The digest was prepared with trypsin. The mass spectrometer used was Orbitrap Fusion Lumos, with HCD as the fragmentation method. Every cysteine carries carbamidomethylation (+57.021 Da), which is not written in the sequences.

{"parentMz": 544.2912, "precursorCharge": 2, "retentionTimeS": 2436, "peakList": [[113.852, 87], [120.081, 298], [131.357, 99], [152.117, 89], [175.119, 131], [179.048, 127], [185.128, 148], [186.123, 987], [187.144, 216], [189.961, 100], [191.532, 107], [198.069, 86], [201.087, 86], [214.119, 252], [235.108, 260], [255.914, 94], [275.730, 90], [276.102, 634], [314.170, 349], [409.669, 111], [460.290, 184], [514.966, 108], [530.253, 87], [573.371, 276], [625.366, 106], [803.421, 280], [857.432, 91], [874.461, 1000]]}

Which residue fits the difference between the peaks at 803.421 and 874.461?
Here the gap is 71.040, a match for alanine (A) with its residue mass of 71.037.

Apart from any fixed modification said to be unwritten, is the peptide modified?
No.

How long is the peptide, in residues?
10 residues long.

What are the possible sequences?
NVADDLATIR
Confidence: 0.99

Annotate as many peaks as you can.
y1 +R = 175.12, y4 +ATI = 460.29, y5 +L = 573.37, y7 +DD = 803.42, y8 +A = 874.46, b2 +NV = 214.12, y8-NH3 = 857.43, a2 = 186.12, int(LA) = 185.13

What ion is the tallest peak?
m/z 874.461 corresponds to y8, i.e. the last 8 residues (ADDLATIR), charge 1+.

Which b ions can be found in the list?
b2.

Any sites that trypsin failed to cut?
None were missed.